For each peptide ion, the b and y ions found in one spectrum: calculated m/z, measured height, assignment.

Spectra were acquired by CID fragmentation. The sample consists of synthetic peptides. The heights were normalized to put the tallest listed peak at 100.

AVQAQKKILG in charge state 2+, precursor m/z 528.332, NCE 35
171.113: 15 [b2+]
189.123: 14 [y2+]
299.171: 27 [b3+]
302.207: 5 [y3+]
343.732: 2 [y6++]
370.208: 19 [b4+]
377.732: 3 [b7++]
379.250: 2 [y7++]
430.302: 14 [y4+]
434.274: 100 [b8++]
443.279: 65 [y8++]
490.816: 94 [b9++]
492.814: 23 [y9++]
498.267: 17 [b5+]
558.397: 19 [y5+]
626.362: 4 [b6+]
686.456: 14 [y6+]
754.457: 28 [b7+]
757.493: 37 [y7+]
867.541: 35 [b8+]
885.552: 12 [y8+]

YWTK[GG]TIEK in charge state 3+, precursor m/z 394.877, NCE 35
147.113: 8 [y1+]
195.123: 1 [y3++]
245.647: 4 [y4++]
276.155: 11 [y2+]
347.171: 20 [b4++]
350.150: 44 [b2+]
366.716: 16 [y5++]
389.239: 34 [y3+]
417.240: 100 [y6++]
451.198: 6 [b3+]
454.237: 3 [b6++]
490.287: 35 [y4+]
510.280: 19 [y7++]
518.759: 13 [b7++]
693.336: 2 [b4+]

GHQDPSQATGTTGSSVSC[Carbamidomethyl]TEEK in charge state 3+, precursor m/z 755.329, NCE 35
276.155: 17 [y2+]
323.146: 5 [b3+]
405.198: 10 [y3+]
438.173: 17 [b4+]
461.704: 12 [b9++]
470.208: 2 [y8++]
490.215: 14 [b10++]
506.246: 48 [y4+]
513.724: 2 [y9++]
540.739: 24 [b11++]
542.235: 5 [y10++]
591.263: 43 [b12++]
592.759: 33 [y11++]
619.773: 45 [b13++]
622.258: 7 [b6+]
663.289: 36 [b14++]
666.276: 95 [y5+]
706.805: 43 [b15++]
722.317: 26 [y14++]
799.856: 57 [b17++]
821.354: 10 [b8+]
852.377: 100 [y7+]
879.871: 38 [b18++]
913.907: 12 [y18++]
922.401: 14 [b9+]
930.395: 21 [b19++]
939.409: 62 [y8+]
979.423: 7 [b10+]
994.916: 38 [b20++]
1026.441: 67 [y9+]
1059.438: 31 [b21++]
1080.470: 12 [b11+]
1083.462: 98 [y10+]
1181.518: 10 [b12+]
1184.510: 19 [y11+]
1238.540: 2 [b13+]
1285.558: 7 [y12+]
1325.572: 2 [b14+]
1342.579: 7 [y13+]

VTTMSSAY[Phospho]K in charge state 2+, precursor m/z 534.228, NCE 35
201.123: 9 [b2+]
302.171: 2 [b3+]
383.646: 2 [y6++]
390.142: 20 [y2+]
433.212: 31 [b4+]
434.170: 12 [y7++]
461.180: 23 [y3+]
484.693: 22 [y8++]
520.244: 18 [b5+]
548.212: 100 [y4+]
607.276: 4 [b6+]
635.244: 26 [y5+]
678.313: 4 [b7+]
766.284: 13 [y6+]
867.332: 46 [y7+]
921.342: 10 [b8+]
968.379: 3 [y8+]

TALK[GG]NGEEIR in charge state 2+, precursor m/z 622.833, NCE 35
286.176: 7 [b3+]
288.203: 23 [y2+]
414.714: 3 [b7++]
417.246: 17 [y3+]
479.235: 5 [b8++]
480.249: 33 [y7++]
528.314: 48 [b4+]
536.791: 100 [y8++]
546.288: 7 [y4+]
572.309: 12 [y9++]
603.310: 45 [y5+]
642.357: 6 [b5+]
699.378: 4 [b6+]
717.353: 72 [y6+]
828.421: 9 [b7+]
957.464: 17 [b8+]
959.490: 28 [y7+]
1070.548: 19 [b9+]
1072.575: 12 [y8+]

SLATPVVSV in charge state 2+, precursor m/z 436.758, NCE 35
201.123: 13 [b2+]
205.118: 66 [y2+]
272.160: 6 [b3+]
304.187: 15 [y3+]
373.208: 69 [b4+]
403.255: 7 [y4+]
470.261: 2 [b5+]
500.308: 93 [y5+]
569.329: 22 [b6+]
601.356: 4 [y6+]
668.398: 100 [b7+]
672.393: 18 [y7+]
755.430: 47 [b8+]

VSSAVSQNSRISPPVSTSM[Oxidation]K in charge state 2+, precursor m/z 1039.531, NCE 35
381.180: 3 [y3+]
482.228: 3 [y4+]
531.779: 4 [y10++]
569.260: 9 [y5+]
755.405: 3 [b15++]
765.381: 6 [y7+]
774.396: 2 [y14++]
798.921: 35 [b16++]
817.912: 7 [y15++]
849.444: 2 [b17++]
860.411: 2 [b9+]
862.434: 47 [y8+]
867.446: 4 [y16++]
892.961: 2 [b18++]
902.965: 1 [y17++]
946.481: 6 [y18++]
949.466: 14 [y9+]
966.478: 1 [b19++]
989.997: 13 [y19++]
1016.512: 12 [b10+]
1062.550: 3 [y10+]
1129.596: 15 [b11+]
1216.628: 100 [b12+]
1218.651: 3 [y11+]
1305.683: 4 [y12+]
1313.681: 4 [b13+]
1419.726: 4 [y13+]
1509.802: 27 [b15+]
1596.834: 8 [b16+]
1634.817: 12 [y15+]
1697.882: 10 [b17+]
1784.914: 4 [b18+]

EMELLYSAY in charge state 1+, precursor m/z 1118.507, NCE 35
390.133: 2 [b3+]
503.217: 7 [b4+]
616.298: 21 [y5+]
729.382: 4 [y6+]
779.364: 51 [b6+]
858.424: 2 [y7+]
866.396: 29 [b7+]
937.434: 100 [b8+]